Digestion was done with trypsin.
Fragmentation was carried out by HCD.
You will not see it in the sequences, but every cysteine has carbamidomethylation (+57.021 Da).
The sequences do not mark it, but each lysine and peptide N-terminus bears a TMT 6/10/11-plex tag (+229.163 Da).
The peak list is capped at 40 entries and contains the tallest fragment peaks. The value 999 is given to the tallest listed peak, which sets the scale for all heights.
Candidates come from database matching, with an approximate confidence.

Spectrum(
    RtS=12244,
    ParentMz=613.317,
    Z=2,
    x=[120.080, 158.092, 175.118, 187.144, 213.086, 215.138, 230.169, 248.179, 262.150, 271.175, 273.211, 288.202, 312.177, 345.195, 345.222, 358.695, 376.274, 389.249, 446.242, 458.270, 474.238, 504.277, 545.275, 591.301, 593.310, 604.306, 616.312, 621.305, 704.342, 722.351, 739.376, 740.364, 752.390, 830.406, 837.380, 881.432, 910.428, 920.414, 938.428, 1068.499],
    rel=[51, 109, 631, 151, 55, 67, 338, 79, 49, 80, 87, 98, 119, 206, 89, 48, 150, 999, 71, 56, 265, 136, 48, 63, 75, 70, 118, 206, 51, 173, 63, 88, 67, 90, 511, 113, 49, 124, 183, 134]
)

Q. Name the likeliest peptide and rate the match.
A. EEFSDTLR
Reliability: confident

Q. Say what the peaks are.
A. 120.080: immonium F, 158.092: y1-NH3, 175.118: y1, 187.144: int TL-CO, 215.138: int TL, 230.169: whole tag, 271.175: y2-NH3, 288.202: y2, 389.249: y3, 504.277: y4, 591.301: y5, 604.306: parent-H2O²⁺, 704.342: b4-H2O, 722.351: b4, 837.380: b5, 910.428: a6, 920.414: b6-H2O, 938.428: b6

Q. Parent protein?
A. Uncharacterized protein (CHLRE_05g246950v5, A0A2K3DS55), residues 72 to 79.

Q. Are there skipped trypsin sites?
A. Count: 0.